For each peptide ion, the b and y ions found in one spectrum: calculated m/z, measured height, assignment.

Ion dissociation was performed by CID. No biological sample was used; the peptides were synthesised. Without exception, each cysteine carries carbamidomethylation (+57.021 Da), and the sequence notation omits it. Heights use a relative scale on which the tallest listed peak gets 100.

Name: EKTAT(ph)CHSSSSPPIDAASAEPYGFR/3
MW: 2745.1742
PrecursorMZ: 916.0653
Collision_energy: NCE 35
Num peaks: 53
258.14 1 b_2
359.19 1 b_3
379.21 4 y_3
430.23 28 b_4
454.67 1 b_7 2+
498.19 2 b_8 2+
499.24 2 y_9 2+
541.70 1 b_9 2+
542.27 3 y_4
585.22 2 b_10 2+
592.27 2 y_11 2+
611.24 6 b_5
628.73 6 b_11 2+
639.32 71 y_5
648.81 1 y_12 2+
677.26 2 b_12 2+
697.34 4 y_13 2+
725.79 3 b_13 2+
745.87 100 y_14 2+
768.37 45 y_6
771.27 3 b_6
782.33 43 b_14 2+
789.38 9 y_15 2+
832.90 4 y_16 2+
839.40 43 y_7
875.36 17 b_16 2+
876.42 6 y_17 2+
908.33 3 b_7
926.44 48 y_8
954.40 4 b_18 2+
988.46 6 y_19 2+
989.91 15 b_19 2+
995.37 3 b_8
997.47 34 y_9
1054.44 14 b_20 2+
1068.51 37 y_10
1082.40 3 b_9
1102.96 1 b_21 2+
1158.98 7 y_21 2+
1169.43 4 b_10
1183.54 24 y_11
1184.49 15 b_22 2+
1194.50 2 y_22 2+
1245.03 6 y_23 2+
1256.46 8 b_11
1286.54 1 b_24 2+
1296.62 1 y_12
1309.07 2 y_24 2+
1393.67 8 y_13
1490.73 5 y_14
1563.65 2 b_14
1577.76 2 y_15
1751.82 1 y_17

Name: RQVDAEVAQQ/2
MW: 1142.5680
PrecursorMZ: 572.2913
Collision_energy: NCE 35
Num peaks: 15
275.14 21 y_2
285.17 1 b_2
346.17 38 y_3
384.24 7 b_3
399.71 11 b_7 2+
435.23 35 b_8 2+
445.24 24 y_4
499.26 38 b_4
645.32 4 y_6
699.34 37 b_6
760.35 4 y_7
798.41 100 b_7
859.42 2 y_8
869.45 68 b_8
997.51 88 b_9

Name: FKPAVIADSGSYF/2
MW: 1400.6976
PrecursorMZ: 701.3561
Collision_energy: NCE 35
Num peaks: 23
276.17 28 b_2
329.15 19 y_2
416.18 2 y_3
444.26 3 b_4
473.20 2 y_4
493.77 2 b_10 2+
537.28 7 b_11 2+
543.33 38 b_5
560.24 14 y_5
618.82 15 b_12 2+
627.82 2 y_12 2+
656.41 50 b_6
675.26 14 y_6
727.45 24 b_7
746.30 43 y_7
842.48 33 b_8
859.38 62 y_8
929.51 9 b_9
958.45 8 y_9
986.53 7 b_10
1073.56 42 b_11
1126.54 100 y_11
1236.63 17 b_12

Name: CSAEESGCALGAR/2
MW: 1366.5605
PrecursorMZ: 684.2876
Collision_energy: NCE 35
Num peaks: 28
246.16 5 y_2
248.07 11 b_2
303.18 45 y_3
319.11 25 b_3
352.68 2 y_7 2+
396.20 2 y_8 2+
416.26 29 y_4
448.15 24 b_4
460.72 2 y_9 2+
487.30 23 y_5
525.24 5 y_10 2+
560.76 12 y_11 2+
577.19 31 b_5
604.27 11 y_12 2+
647.33 25 y_6
664.22 16 b_6
704.35 61 y_7
721.25 7 b_7
791.38 100 y_8
881.28 31 b_8
920.43 76 y_9
952.31 11 b_9
1049.47 39 y_10
1065.40 39 b_10
1120.51 26 y_11
1122.42 9 b_11
1193.46 10 b_12
1207.54 2 y_12

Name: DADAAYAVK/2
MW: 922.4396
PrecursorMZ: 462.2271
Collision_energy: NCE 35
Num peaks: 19
147.11 8 y_1
187.07 32 b_2
240.64 2 y_4 2+
246.18 9 y_2
276.16 3 y_5 2+
302.10 24 b_3
311.68 1 y_6 2+
317.22 9 y_3
369.20 12 y_7 2+
373.14 17 b_4
404.71 4 y_8 2+
444.17 69 b_5
480.28 25 y_4
551.32 34 y_5
607.24 8 b_6
622.36 43 y_6
678.27 4 b_7
737.38 100 y_7
777.34 15 b_8

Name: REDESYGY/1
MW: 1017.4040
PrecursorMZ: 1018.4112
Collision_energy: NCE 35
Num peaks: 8
286.15 4 b_2
401.18 100 b_3
402.17 4 y_3
530.22 42 b_4
617.25 11 b_5
733.27 2 y_6
780.32 20 b_6
837.34 31 b_7

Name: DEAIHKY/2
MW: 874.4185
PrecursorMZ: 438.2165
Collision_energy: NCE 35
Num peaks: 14
182.08 22 y_1
245.08 45 b_2
280.66 1 y_4 2+
283.63 3 b_5 2+
310.18 32 y_2
316.11 51 b_3
347.68 31 b_6 2+
380.70 39 y_6 2+
429.20 100 b_4
447.24 30 y_3
560.32 23 y_4
566.26 28 b_5
631.36 62 y_5
694.35 24 b_6

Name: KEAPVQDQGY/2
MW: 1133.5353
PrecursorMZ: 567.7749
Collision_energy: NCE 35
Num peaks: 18
182.08 10 y_1
239.10 16 y_2
258.14 5 b_2
329.18 59 b_3
367.16 9 y_3
426.23 2 b_4
448.73 3 b_8 2+
477.24 26 b_9 2+
482.19 35 y_4
525.30 58 b_5
610.25 42 y_5
653.36 67 b_6
709.32 5 y_6
768.39 24 b_7
806.37 100 y_7
877.41 14 y_8
896.45 40 b_8
953.47 24 b_9

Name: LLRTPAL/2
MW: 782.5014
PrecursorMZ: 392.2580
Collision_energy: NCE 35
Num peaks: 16
132.10 22 y_1
203.14 6 y_2
227.18 20 b_2
242.67 2 b_4 2+
279.17 3 y_5 2+
291.19 17 b_5 2+
300.19 17 y_3
326.71 81 b_6 2+
335.72 8 y_6 2+
383.28 95 b_3
401.24 11 y_4
484.32 16 b_4
557.34 73 y_5
581.38 3 b_5
652.41 100 b_6
670.42 13 y_6